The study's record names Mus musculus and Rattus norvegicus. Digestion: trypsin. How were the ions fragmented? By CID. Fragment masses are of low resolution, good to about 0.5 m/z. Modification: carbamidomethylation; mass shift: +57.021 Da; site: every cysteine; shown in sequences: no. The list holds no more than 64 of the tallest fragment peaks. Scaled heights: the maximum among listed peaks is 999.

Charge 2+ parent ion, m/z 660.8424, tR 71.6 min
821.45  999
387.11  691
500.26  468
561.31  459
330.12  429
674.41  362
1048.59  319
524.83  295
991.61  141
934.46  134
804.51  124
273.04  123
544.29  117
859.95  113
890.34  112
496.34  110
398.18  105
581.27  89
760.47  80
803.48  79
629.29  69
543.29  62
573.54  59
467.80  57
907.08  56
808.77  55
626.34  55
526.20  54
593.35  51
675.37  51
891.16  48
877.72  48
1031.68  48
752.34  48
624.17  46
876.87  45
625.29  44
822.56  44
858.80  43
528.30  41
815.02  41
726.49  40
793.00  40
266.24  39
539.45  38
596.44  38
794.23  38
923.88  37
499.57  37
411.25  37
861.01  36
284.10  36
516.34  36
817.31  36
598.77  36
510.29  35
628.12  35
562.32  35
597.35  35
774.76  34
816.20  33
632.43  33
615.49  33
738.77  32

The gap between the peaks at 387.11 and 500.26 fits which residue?
The two peaks differ by 113.15; this matches leucine or isoleucine (L/I), residue mass 113.08.

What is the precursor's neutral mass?
Applying (m/z − 1.00728) × 2 yields 1319.670 Da.

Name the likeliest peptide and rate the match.
(+27.99)-MIGGLFIYNHK
Probability correct: 90%

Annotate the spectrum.
821.45 [y(6)], 387.11 [b(4)], 500.26 [b(5)], 561.31 [y(4)], 330.12 [b(3)], 674.41 [y(5)], 1048.59 [y(9)], 524.83 [y(9)^2+], 991.61 [y(8)], 934.46 [y(7)], 804.51 [y(6)-17], 273.04 [b(2)], 544.29 [y(4)-17], 496.34 [y(8)^2+], 398.18 [y(3)], 581.27 [y(10)^2+], 760.47 [b(7)], 803.48 [y(6)-18], 629.29 [b(6)-18], 543.29 [y(4)-18], 467.80 [y(7)^2+], 675.37 [y(5) iso1], 822.56 [y(6) iso1], 266.24 [y(2)-18], 411.25 [y(6)^2+], 284.10 [y(2)], 562.32 [y(4) iso1]

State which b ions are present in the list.
b2, b3, b4, b5 and b7.